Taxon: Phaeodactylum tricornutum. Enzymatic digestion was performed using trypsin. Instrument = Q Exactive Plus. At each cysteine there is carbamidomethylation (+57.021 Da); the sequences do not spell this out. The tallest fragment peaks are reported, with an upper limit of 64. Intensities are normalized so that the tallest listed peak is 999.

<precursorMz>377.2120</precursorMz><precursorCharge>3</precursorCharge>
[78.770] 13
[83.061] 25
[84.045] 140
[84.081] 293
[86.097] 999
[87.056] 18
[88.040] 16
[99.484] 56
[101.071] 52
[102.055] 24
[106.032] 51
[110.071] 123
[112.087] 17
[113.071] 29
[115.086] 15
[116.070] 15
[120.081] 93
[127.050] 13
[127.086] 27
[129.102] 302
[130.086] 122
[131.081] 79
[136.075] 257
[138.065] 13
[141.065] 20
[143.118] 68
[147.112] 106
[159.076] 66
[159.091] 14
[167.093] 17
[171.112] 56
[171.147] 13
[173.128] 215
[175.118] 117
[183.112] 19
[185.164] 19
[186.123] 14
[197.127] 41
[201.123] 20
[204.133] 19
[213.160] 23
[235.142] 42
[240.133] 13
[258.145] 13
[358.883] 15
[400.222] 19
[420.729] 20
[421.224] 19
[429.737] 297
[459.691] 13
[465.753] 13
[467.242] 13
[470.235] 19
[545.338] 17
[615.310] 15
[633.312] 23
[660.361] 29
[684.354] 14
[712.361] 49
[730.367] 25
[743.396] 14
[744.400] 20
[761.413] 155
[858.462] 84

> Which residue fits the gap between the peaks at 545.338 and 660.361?
Measured gap 115.023 versus residue mass 115.027: a match to aspartate (D).

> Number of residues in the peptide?
Peptide length = 10 residues.

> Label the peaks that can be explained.
y1+ (147.112), y4+ (545.338), y5+ (660.361), y6+ (761.413), y7+ (858.462), y7++ (429.737), b2+ (159.076), y1-H2O+ (129.102), y1-NH3+ (130.086), y2-H2O+ (258.145), y6-H2O+ (743.396), y7-H2O++ (420.729), y7-NH3++ (421.224), b2-H2O+ (141.065), a2+ (131.081), internal-SI-CO (173.128), internal-SI-H2O (183.112), internal-SI (201.123), internal-PTDR (470.235), internal-PTDRLE (712.361), imm(E-H2O) (84.045), imm(K-NH3) (84.081), imm(L/I) (86.097), imm(D) (88.040), imm(E) (102.055), imm(R-NH3) (112.087)

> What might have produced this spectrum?
#1 ASIPTDRLEK	99%

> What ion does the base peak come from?
You are looking at imm(L/I) at m/z 86.097, which corresponds to the immonium ion of leucine or isoleucine.

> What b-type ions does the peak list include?
b2.

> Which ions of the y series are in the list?
y1, y4, y5, y6 and y7.